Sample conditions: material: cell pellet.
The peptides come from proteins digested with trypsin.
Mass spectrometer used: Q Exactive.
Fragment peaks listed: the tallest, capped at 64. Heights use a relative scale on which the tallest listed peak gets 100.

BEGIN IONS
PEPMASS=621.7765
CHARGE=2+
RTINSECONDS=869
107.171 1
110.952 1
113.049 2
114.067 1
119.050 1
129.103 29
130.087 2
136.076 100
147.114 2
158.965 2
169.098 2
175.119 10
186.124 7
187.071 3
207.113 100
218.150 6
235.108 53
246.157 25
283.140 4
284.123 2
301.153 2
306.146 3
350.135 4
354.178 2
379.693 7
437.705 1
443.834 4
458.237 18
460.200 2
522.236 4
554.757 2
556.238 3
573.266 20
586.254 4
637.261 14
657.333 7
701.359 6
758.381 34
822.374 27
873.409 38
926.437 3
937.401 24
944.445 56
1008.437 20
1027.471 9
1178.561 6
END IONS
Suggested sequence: AYADGKDM[+15.9949]EAR (near certain)
Mods: oxidation on M8
Theoretical neutral mass: 1241.5347 Da
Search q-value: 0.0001
Observed mass: 1241.538 Da
Matched peaks: 136.08 immonium Y; 175.12 y1; 186.12 internal GK; 187.07 internal AD; 207.11 a2; 235.11 b2; 246.16 y2; 301.15 internal DGK; 306.15 b3; 350.14 internal YAD; 458.24 y4-CH4SO; 460.20 y8-H2O++; 522.24 y4; 573.27 y5-CH4SO; 586.25 y10++; 637.26 y5; 701.36 y6-CH4SO; 758.38 y7-CH4SO; 822.37 y7; 873.41 y8-CH4SO; 937.40 y8; 944.45 y9-CH4SO; 1008.44 y9